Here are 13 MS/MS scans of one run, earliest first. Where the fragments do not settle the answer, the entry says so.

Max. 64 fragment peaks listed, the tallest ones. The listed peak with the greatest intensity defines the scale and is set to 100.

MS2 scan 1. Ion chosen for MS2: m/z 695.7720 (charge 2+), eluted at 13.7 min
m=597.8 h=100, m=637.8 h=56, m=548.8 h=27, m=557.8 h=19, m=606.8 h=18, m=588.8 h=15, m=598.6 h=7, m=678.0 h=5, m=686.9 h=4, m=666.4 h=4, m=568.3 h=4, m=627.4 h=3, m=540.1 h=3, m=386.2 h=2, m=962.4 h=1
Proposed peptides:
- [+229.1629]-RS[+79.9663]IS[+79.9663]ESS[+79.9663]R (low)
- [+229.1629]-RS[+79.9663]IS[+79.9663]ES[+79.9663]SR (very low)
- [+229.1629]-RS[+79.9663]ISES[+79.9663]S[+79.9663]R (very low)
Protein match: Pinin (PNN, Q9H307)
Protein's organism: Homo sapiens
Precursor neutral mass: 1389.529 Da
Peak annotations under the best match: 386.2 -> b1, 540.1 -> y4-H2O, 568.3 -> b3-H3PO4, 627.4 -> y5-H3PO4, 666.4 -> b3, 686.9 -> prec-H2O^2, 962.4 -> b5

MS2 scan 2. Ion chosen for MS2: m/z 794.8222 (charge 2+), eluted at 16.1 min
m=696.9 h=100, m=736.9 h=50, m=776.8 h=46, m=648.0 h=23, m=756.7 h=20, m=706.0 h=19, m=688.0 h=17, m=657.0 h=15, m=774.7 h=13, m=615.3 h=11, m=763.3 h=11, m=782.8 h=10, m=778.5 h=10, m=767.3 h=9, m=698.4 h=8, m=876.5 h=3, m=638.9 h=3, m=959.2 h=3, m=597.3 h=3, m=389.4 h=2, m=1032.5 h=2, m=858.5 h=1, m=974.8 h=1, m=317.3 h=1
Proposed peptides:
- [+229.1629]-SS[+79.9663]RS[+79.9663]S[+79.9663]PELTR (moderate)
- [+229.1629]-S[+79.9663]SRS[+79.9663]S[+79.9663]PELTR (very low)
- [+229.1629]-S[+79.9663]S[+79.9663]RSS[+79.9663]PELTR (very low)
Protein match: Serine/arginine repetitive matrix protein 2 (SRRM2, Q9UQ35)
Protein's organism: Homo sapiens
Precursor neutral mass: 1587.630 Da
Peak annotations under the best match: 317.3 -> b1, 389.4 -> y3, 597.3 -> y5-H2O, 615.3 -> y5, 876.5 -> b5-H3PO4

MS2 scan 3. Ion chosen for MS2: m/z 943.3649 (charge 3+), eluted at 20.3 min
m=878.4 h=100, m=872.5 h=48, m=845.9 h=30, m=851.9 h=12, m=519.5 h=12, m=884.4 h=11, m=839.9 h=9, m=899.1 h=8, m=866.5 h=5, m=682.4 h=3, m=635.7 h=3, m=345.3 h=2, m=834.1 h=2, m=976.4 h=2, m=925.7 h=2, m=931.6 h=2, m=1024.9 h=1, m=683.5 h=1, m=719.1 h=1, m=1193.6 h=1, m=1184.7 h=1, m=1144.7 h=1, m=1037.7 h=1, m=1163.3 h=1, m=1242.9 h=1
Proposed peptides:
- [+229.1629]-DGYGGSRDS[+79.9663]YS[+79.9663]SS[+79.9663]RSDLYSSGR (very low)
- [+229.1629]-DGYGGSRDS[+79.9663]YS[+79.9663]S[+79.9663]SRSDLYSSGR (very low)
- [+229.1629]-DGYGGSRDS[+79.9663]YSS[+79.9663]S[+79.9663]RSDLYSSGR (very low)
- [+229.1629]-DGYGGSRDSYS[+79.9663]S[+79.9663]S[+79.9663]RSDLYSSGR (very low)
Precursor neutral mass: 2827.073 Da
Peak annotations under the best match: 345.3 -> b1, 519.5 -> b8^2, 635.7 -> b10-H3PO4^2, 834.1 -> b20-H3PO4^3, 845.9 -> b13-H3PO4^2, 884.4 -> y8

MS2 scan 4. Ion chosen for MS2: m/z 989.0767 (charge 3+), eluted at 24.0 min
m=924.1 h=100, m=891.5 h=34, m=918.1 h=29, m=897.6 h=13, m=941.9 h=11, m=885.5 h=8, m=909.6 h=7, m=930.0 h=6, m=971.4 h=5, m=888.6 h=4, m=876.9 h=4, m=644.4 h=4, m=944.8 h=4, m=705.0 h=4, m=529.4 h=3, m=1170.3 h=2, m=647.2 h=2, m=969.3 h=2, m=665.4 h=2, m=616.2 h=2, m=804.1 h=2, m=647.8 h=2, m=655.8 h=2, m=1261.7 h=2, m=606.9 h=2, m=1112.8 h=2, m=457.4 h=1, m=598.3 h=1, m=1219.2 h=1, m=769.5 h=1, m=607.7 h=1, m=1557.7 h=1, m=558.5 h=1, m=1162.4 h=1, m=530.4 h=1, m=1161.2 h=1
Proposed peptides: none found
Precursor neutral mass: 2964.208 Da

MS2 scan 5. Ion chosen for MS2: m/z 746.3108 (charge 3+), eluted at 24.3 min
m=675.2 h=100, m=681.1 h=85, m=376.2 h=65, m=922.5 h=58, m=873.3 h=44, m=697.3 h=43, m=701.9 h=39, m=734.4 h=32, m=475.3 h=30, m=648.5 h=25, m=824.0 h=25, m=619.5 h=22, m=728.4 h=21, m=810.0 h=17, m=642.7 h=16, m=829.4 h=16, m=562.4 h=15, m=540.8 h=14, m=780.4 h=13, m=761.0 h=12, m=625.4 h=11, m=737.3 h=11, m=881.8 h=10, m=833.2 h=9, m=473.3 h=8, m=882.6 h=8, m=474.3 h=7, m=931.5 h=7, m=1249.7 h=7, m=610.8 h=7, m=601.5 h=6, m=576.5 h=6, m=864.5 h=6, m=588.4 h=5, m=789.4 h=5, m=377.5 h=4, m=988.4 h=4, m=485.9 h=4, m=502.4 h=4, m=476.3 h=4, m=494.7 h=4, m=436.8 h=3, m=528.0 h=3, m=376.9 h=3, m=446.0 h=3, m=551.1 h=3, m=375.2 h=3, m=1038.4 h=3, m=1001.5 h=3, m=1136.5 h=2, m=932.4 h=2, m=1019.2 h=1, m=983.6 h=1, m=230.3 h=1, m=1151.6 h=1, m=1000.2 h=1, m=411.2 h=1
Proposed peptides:
- [+229.1629]-TGNES[+79.9663]GS[+79.9663]NLS[+79.9663]DSGSVK[+229.1629] (very low)
- [+229.1629]-T[+79.9663]GNES[+79.9663]GSNLS[+79.9663]DSGSVK[+229.1629] (very low)
- [+229.1629]-T[+79.9663]GNES[+79.9663]GSNLSDS[+79.9663]GSVK[+229.1629] (very low)
- [+229.1629]-TGNES[+79.9663]GS[+79.9663]NLSDS[+79.9663]GSVK[+229.1629] (very low)
Precursor neutral mass: 2235.911 Da
Peak annotations under the best match: 376.2 -> y1, 446.0 -> y7-H3PO4^2, 475.3 -> y2, 476.3 -> y2+i, 494.7 -> y7^2, 551.1 -> y8^2, 562.4 -> y3, 576.5 -> b9-H3PO4^2, 601.5 -> y4-H2O, 619.5 -> y4, 625.4 -> b9^2, 642.7 -> y10-H3PO4^2, 761.0 -> b12-H3PO4^2, 780.4 -> b5-H2O, 789.4 -> b13-H3PO4^2, 810.0 -> b12^2, 829.4 -> b13-H2O^2, 833.2 -> b14-H3PO4^2, 881.8 -> b14^2, 922.5 -> b15-H2O^2, 931.5 -> b15^2, 988.4 -> y7, 1038.4 -> b8-H3PO4, 1136.5 -> b8, 1151.6 -> b9-H3PO4

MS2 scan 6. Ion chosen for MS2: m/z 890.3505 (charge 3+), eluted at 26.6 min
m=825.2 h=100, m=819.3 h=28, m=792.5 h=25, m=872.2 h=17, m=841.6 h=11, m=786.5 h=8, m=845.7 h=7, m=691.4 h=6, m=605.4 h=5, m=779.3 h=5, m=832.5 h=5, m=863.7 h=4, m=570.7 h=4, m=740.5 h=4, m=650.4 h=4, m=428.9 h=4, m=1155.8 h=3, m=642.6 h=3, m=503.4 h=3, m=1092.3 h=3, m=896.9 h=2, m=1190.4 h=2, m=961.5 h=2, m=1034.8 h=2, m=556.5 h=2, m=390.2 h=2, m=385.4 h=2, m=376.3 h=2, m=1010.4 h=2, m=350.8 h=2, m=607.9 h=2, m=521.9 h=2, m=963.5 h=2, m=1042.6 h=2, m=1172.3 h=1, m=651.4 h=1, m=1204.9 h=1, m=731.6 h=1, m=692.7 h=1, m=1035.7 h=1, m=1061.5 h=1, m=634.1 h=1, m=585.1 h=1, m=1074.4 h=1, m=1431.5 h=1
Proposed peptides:
- [+229.1629]-S[+79.9663]RINSSGES[+79.9663]GDES[+79.9663]DEFLQSR (low)
- [+229.1629]-SRINS[+79.9663]SGES[+79.9663]GDES[+79.9663]DEFLQSR (very low)
- [+229.1629]-SRINSS[+79.9663]GES[+79.9663]GDES[+79.9663]DEFLQSR (very low)
Protein match: Eukaryotic translation initiation factor 5B (EIF5B, O60841)
Protein's organism: Homo sapiens
Precursor neutral mass: 2668.030 Da
Peak annotations under the best match: 385.4 -> b5-H3PO4^2, 428.9 -> b6-H3PO4^2, 503.4 -> y4, 570.7 -> b8^2, 605.4 -> b9-H3PO4^2, 650.4 -> y5, 651.4 -> y5+i, 691.4 -> b11-H3PO4^2, 740.5 -> b11^2, 779.3 -> y6, 896.9 -> b14-H3PO4^2, 961.5 -> b15-H3PO4^2, 963.5 -> y8-H3PO4, 1034.8 -> b16-H3PO4^2, 1042.6 -> b8-H3PO4, 1092.3 -> y9-H3PO4, 1155.8 -> b18-H3PO4^2, 1190.4 -> y9, 1431.5 -> y12-H3PO4

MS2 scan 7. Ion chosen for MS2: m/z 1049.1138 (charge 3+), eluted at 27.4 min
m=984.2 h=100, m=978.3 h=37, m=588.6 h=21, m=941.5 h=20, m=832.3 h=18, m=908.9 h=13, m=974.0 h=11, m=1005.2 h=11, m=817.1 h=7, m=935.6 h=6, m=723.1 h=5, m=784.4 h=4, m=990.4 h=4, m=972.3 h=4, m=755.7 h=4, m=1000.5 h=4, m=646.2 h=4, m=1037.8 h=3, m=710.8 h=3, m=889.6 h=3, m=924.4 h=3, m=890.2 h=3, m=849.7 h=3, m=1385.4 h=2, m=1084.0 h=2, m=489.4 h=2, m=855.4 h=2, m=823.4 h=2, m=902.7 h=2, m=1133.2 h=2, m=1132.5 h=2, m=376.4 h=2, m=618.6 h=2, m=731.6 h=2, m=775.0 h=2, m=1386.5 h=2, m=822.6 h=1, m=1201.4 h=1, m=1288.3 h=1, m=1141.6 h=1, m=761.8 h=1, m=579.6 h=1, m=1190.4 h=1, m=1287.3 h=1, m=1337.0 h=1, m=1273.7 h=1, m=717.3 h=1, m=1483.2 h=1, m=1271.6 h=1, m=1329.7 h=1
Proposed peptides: no reliable match
Precursor neutral mass: 3144.320 Da

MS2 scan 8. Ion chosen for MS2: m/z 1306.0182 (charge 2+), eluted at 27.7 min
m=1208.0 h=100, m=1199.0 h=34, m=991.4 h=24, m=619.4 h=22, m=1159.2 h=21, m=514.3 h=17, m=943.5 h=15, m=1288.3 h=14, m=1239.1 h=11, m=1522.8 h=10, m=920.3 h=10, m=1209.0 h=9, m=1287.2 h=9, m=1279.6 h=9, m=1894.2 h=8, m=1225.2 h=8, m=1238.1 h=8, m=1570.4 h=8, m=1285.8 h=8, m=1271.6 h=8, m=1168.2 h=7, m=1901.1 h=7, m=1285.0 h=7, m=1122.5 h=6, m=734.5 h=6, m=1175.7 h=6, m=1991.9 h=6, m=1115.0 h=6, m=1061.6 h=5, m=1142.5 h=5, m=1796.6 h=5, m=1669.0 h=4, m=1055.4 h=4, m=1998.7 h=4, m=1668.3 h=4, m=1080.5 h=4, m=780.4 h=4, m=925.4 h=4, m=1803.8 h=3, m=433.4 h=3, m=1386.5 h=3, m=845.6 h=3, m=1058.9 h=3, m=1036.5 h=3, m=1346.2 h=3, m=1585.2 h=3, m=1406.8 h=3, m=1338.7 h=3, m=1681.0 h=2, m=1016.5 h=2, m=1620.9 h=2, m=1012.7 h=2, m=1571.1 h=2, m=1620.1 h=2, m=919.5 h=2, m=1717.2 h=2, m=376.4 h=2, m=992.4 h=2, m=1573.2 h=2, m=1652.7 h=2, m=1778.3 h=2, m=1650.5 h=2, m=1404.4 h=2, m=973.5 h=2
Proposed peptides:
- [+229.1629]-TNS[+79.9663]PAYS[+79.9663]DIS[+79.9663]DAGEDGEGK[+229.1629] (high)
- [+229.1629]-TNS[+79.9663]PAY[+79.9663]SDIS[+79.9663]DAGEDGEGK[+229.1629] (very low)
- [+229.1629]-T[+79.9663]NSPAYS[+79.9663]DIS[+79.9663]DAGEDGEGK[+229.1629] (very low)
Molecular formula: C93[13C]8H160N23[15N]2O49P3
Calculated monoisotopic mass: 2610.0219 Da
Bonds covered: 10 of 18
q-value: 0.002
Protein match: Zinc finger protein 609 (ZNF609, O15014)
Protein's organism: Homo sapiens
Precursor neutral mass: 2610.022 Da
Peak annotations under the best match: 376.4 -> y1, 433.4 -> y2, 514.3 -> b3-H3PO4, 619.4 -> y4, 734.5 -> y5, 780.4 -> b5, 845.6 -> b6-H3PO4, 920.3 -> y7, 925.4 -> b6-H2O, 943.5 -> b6, 973.5 -> y8-H2O, 991.4 -> y8, 992.4 -> y8+i, 1012.7 -> b7-H3PO4, 1175.7 -> y10-H3PO4, 1225.2 -> b8, 1338.7 -> b9, 1386.5 -> y11, 1522.8 -> b11-H3PO4

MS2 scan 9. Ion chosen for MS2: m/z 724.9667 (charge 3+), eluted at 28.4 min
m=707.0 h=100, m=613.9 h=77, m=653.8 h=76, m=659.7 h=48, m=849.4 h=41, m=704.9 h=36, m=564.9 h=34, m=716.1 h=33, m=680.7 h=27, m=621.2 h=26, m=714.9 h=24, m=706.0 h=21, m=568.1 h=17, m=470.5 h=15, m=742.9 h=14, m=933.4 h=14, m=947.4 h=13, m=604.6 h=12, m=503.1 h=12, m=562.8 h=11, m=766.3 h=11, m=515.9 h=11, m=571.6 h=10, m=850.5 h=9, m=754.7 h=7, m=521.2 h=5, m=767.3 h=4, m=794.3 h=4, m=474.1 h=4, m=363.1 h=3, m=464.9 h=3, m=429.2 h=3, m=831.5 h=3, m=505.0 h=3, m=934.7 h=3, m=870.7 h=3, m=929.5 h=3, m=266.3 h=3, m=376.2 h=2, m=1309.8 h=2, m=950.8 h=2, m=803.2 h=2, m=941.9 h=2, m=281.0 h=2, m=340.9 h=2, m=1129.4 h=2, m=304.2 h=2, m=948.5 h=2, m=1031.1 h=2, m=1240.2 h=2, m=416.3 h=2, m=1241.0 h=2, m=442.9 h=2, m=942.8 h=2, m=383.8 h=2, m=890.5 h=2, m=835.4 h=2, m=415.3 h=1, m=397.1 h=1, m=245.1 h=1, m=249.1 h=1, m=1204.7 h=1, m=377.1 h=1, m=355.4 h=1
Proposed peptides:
- [+229.1629]-FGST[+79.9663]GSTPPVS[+79.9663]PTPS[+79.9663]ER (very low)
- [+229.1629]-FGS[+79.9663]TGSTPPVS[+79.9663]PTPS[+79.9663]ER (very low)
- [+229.1629]-FGSTGS[+79.9663]TPPVS[+79.9663]PTPS[+79.9663]ER (very low)
- [+229.1629]-FGST[+79.9663]GSTPPVS[+79.9663]PT[+79.9663]PSER (very low)
Precursor neutral mass: 2171.878 Da
Peak annotations under the best match: 521.2 -> b3, 564.9 -> y10-H3PO4^2 or y9^2, 568.1 -> y4, 571.6 -> b9^2 or b10-H3PO4^2, 613.9 -> y10^2, 621.2 -> b10^2, 754.7 -> b13-H3PO4^2, 766.3 -> y6, 767.3 -> y6+i, 794.3 -> b13-H2O^2, 849.4 -> b7-H3PO4, 850.5 -> b7-H3PO4+i, 929.5 -> b7-H2O, 933.4 -> y7, 947.4 -> b7, 948.5 -> b7+i, 950.8 -> b16-H3PO4^2, 1129.4 -> y9, 1309.8 -> b11-H3PO4

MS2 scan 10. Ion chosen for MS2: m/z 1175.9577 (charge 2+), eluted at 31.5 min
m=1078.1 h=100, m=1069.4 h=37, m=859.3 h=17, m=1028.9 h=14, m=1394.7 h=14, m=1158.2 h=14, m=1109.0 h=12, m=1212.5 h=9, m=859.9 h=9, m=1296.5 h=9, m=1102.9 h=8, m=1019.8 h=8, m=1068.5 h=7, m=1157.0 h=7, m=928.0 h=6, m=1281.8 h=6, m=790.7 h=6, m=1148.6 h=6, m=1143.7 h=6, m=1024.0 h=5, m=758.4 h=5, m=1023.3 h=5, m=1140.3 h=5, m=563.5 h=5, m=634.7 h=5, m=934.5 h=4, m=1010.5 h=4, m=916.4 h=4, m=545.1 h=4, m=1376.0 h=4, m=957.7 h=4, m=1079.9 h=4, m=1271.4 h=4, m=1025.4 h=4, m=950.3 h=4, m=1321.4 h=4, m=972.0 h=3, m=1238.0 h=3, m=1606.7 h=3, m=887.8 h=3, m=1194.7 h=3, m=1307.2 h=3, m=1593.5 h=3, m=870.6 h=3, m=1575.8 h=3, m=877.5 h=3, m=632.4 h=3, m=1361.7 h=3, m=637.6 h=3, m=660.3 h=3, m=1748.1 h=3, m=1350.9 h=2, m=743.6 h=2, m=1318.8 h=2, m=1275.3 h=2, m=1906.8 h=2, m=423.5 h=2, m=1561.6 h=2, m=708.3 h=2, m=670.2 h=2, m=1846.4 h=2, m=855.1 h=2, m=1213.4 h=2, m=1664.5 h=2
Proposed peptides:
- [+229.1629]-DFAARSPS[+79.9663]AS[+79.9663]ITDEDS[+79.9663]NV (low)
- [+229.1629]-DFAARS[+79.9663]PS[+79.9663]ASITDEDS[+79.9663]NV (very low)
- [+229.1629]-DFAARS[+79.9663]PSAS[+79.9663]ITDEDS[+79.9663]NV (very low)
Protein match: Liprin-beta-1 (PPFIBP1, Q86W92)
Protein's organism: Homo sapiens
Precursor neutral mass: 2349.901 Da
Peak annotations under the best match: 563.5 -> b3, 634.7 -> b4, 660.3 -> y6-H3PO4, 758.4 -> y6, 790.7 -> b5, 859.3 -> y7, 870.6 -> b14-H3PO4^2, 877.5 -> b6, 957.7 -> b7-NH3, 1194.7 -> b9-H2O, 1212.5 -> b9, 1213.4 -> b9+i, 1281.8 -> b10-H3PO4, 1361.7 -> b10-H2O, 1394.7 -> b11-H3PO4, 1561.6 -> y13, 1575.8 -> b12-H2O

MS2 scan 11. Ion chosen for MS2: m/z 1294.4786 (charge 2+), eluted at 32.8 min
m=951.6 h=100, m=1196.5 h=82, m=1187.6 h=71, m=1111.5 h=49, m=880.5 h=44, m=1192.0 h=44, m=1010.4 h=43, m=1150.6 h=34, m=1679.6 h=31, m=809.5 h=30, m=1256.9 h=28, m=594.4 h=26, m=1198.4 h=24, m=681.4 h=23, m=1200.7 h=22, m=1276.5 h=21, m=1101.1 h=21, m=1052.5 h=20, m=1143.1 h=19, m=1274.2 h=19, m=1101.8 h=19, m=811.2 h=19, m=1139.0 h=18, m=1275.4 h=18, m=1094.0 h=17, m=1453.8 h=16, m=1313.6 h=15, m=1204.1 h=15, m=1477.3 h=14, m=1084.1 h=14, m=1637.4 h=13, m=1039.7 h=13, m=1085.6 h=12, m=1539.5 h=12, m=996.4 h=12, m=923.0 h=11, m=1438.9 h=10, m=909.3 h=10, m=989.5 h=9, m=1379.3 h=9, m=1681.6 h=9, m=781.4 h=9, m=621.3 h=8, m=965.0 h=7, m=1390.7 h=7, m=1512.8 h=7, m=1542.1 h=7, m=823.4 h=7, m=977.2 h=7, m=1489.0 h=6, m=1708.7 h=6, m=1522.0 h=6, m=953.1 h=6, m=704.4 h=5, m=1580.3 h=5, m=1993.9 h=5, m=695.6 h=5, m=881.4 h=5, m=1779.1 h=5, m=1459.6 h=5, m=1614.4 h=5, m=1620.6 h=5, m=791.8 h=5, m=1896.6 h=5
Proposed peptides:
- [+229.1629]-GGSYSQAAC[+57.0215]SDS[+79.9663]AQGS[+79.9663]DVS[+79.9663]LTA (high)
Molecular formula: C91[13C]4H154N26[15N]O49P3S
Calculated monoisotopic mass: 2586.9427 Da
Bonds covered: 9 of 21
Protein match: HLA class I histocompatibility antigen, B alpha chain (HLA-B, P01889)
Protein's organism: Homo sapiens
Precursor neutral mass: 2586.943 Da
Peak annotations: 594.4 -> b4, 681.4 -> b5, 781.4 -> a6, 809.5 -> b6, 811.2 -> y8-H3PO4, 880.5 -> b7, 881.4 -> b7+i, 909.3 -> y8, 951.6 -> b8, 1010.4 -> y10-H3PO4, 1111.5 -> b9, 1198.4 -> b10, 1275.4 -> y11, 1313.6 -> b11, 1379.3 -> y13-H3PO4, 1390.7 -> y12, 1453.8 -> b13-H3PO4, 1459.6 -> y13-H2O, 1477.3 -> y13, 1539.5 -> y14-H3PO4, 1620.6 -> y14-NH3, 1637.4 -> y14, 1679.6 -> b14, 1681.6 -> y16-H3PO4, 1896.6 -> y18-H3PO4

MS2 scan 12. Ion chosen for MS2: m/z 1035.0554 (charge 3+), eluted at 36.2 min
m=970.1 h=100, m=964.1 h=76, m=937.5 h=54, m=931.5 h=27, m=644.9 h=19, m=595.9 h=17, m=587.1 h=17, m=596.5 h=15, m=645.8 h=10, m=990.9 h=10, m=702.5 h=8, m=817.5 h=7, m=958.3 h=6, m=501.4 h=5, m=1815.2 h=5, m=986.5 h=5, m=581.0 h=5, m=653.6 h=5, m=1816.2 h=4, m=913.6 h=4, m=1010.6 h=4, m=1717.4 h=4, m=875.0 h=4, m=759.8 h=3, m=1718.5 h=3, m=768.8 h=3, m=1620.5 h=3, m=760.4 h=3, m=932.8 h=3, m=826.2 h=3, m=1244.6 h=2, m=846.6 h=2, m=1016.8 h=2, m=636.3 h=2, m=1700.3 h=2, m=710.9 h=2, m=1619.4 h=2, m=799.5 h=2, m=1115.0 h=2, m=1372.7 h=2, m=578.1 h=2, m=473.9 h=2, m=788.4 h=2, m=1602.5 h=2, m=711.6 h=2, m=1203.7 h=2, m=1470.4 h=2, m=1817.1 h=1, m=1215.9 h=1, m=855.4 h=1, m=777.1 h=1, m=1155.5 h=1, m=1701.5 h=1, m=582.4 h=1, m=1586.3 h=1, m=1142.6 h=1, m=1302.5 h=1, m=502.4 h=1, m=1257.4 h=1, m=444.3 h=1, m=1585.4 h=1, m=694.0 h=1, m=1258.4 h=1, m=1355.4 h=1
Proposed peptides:
- [+229.1629]-GVDFES[+79.9663]S[+79.9663]EDDDDDPFMNTSS[+79.9663]LRR (low)
- [+229.1629]-GVDFES[+79.9663]S[+79.9663]EDDDDDPFMNTS[+79.9663]SLRR (very low)
- [+229.1629]-GVDFES[+79.9663]S[+79.9663]EDDDDDPFMNT[+79.9663]SSLRR (very low)
Protein match: Double-strand break repair protein MRE11 (MRE11, P49959)
Protein's organism: Homo sapiens
Precursor neutral mass: 3102.144 Da
Peak annotations under the best match: 501.4 -> b3, 502.4 -> b3+i, 595.9 -> y10-H3PO4^2, 596.5 -> y9^2, 644.9 -> y10^2, 653.6 -> y11-H3PO4^2, 702.5 -> y11^2, 710.9 -> y12-H3PO4^2, 759.8 -> y12^2, 768.8 -> y13-H3PO4^2, 817.5 -> y13^2, 826.2 -> y14-H3PO4^2, 846.6 -> b6-H3PO4, 875.0 -> y14^2, 913.6 -> y7, 932.8 -> y15^2, 1142.6 -> b8-H3PO4

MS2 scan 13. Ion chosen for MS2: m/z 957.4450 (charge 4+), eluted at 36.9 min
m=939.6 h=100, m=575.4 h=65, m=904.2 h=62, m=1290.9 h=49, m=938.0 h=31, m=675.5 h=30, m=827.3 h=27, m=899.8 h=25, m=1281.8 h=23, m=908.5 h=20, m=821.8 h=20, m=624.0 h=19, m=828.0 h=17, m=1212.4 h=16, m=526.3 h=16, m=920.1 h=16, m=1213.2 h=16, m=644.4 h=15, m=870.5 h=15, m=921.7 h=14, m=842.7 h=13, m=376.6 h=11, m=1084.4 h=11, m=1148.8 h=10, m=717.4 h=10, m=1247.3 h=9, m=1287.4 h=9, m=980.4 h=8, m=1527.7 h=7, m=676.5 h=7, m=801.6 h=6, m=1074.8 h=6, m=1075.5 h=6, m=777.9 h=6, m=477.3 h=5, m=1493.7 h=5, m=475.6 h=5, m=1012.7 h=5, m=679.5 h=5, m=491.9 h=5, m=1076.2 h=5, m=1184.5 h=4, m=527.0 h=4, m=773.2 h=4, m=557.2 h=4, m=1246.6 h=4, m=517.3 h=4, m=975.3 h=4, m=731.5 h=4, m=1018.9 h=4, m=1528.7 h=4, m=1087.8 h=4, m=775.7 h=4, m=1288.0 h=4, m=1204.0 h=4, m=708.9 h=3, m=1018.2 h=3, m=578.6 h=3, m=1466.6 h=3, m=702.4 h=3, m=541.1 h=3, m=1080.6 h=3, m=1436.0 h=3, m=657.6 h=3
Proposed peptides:
- [+229.1629]-C[+57.0215]QQPRT[+79.9663]PS[+79.9663]PLVLEGTIEQSS[+79.9663]PPLS[+79.9663]PTTK[+229.1629] (moderate)
- [+229.1629]-C[+57.0215]QQPRT[+79.9663]PS[+79.9663]PLVLEGTIEQS[+79.9663]SPPLS[+79.9663]PTTK[+229.1629] (very low)
- [+229.1629]-C[+57.0215]QQPRT[+79.9663]PS[+79.9663]PLVLEGT[+79.9663]IEQSSPPLS[+79.9663]PTTK[+229.1629] (very low)
Protein match: Lymphocyte-specific protein 1 (LSP1, P33241)
Protein's organism: Homo sapiens
Precursor neutral mass: 3825.751 Da
Peak annotations under the best match: 376.6 -> y1, 491.9 -> b6-H3PO4^2, 575.4 -> y8^2, 578.6 -> y3, 624.0 -> b8-H3PO4^2, 657.6 -> y4-H2O, 675.5 -> y4, 676.5 -> y4+i, 842.7 -> y5, 899.8 -> b5 or b13-H3PO4^2, 938.0 -> y14^2, 1080.6 -> b6, 1084.4 -> b16^2, 1087.8 -> y17^2, 1148.8 -> b17^2, 1247.3 -> b19-H2O^2, 1290.9 -> b20-H3PO4^2

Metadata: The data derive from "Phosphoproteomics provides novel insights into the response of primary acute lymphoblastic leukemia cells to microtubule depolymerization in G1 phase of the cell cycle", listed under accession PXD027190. The sample was taken from Homo sapiens. RIPA lysis, FASP trypsin/LysC digestion, TMT10-plex labelling, TiO2 and Fe-NTA phosphopeptide enrichment, basic pH RP fractionation into 18 super-fractions, nanoLC C18, Orbitrap Fusion Lumos SPS-MS3. Conditions of this sample: strain: ALL-5 primary acute lymphoblastic leukemia cells; material: cells (G1 phase, elutriated); health: acute lymphoblastic leukemia; medium: Iscove's Modified Dulbecco's Medium with supplements; extract: phosphopeptide enriched (TiO2 and Fe-NTA). Proteolytic enzyme: trypsin. The instrument in this experiment was Orbitrap Fusion Lumos. The fragment scans are low resolution (about ±0.5 m/z).